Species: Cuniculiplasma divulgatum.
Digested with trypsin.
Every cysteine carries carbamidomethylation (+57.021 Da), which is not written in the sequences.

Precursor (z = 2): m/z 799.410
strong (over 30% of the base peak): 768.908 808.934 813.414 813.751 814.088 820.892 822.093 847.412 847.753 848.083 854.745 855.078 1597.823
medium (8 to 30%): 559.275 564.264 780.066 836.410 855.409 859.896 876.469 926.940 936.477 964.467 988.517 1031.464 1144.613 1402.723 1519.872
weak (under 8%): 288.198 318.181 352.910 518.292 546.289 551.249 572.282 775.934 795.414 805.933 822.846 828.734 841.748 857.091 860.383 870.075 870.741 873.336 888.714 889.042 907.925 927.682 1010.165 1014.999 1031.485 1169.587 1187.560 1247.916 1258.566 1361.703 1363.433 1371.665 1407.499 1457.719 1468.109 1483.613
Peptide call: ILLAEANQWPEDAK (60%)
Annotation:
559.275  y5
855.409  y7-H2O
1258.566  y11
1371.665  y12
1597.823  p